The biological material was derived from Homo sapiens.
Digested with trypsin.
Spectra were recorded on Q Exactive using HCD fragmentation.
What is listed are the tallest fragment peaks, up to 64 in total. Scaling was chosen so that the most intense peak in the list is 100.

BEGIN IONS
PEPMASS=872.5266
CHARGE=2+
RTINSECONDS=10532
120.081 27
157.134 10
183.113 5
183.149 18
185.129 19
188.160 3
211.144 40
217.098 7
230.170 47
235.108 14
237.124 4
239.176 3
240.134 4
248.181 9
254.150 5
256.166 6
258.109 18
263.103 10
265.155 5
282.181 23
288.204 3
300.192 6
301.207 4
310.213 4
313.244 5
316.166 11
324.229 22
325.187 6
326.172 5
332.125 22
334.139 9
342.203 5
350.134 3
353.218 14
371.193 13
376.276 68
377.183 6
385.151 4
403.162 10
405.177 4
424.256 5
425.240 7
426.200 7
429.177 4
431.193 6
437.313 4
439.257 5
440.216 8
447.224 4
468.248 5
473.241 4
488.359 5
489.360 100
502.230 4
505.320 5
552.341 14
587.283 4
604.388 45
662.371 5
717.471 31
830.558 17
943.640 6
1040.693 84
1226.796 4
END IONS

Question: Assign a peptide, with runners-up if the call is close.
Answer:
1. LAADFSVPLIIDIK[TMT6plex] (99%)

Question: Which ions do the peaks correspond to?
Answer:
120.081,immonium F
157.134,a2
183.149,internal-PL-CO
185.129,b2
211.144,internal-PL
217.098,internal-FS-H2O
230.170,cleaved tag
235.108,internal-FS
256.166,b3
258.109,internal-AAD
263.103,internal-DF
310.213,internal-VPL
324.229,internal-PLI
332.125,internal-DFS-H2O
334.139,internal-ADF
342.203,internal-IID
350.134,internal-DFS
371.193,b4
376.276,y1
405.177,internal-AADF
437.313,internal-PLII
489.360,y2
552.341,internal-PLIID
587.283,b6-H2O
604.388,y3
717.471,y4
830.558,y5
943.640,y6
1040.693,y7
1226.796,y9

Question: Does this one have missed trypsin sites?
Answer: No.

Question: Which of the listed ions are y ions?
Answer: y1, y2, y3, y4, y5, y6, y7 and y9.

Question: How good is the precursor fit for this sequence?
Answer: The m/z should be 872.5265 in theory, so the error is +0.1 ppm.

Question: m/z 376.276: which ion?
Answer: Peak at m/z 376.276, assigned y1: the last residue (K), charge 1+.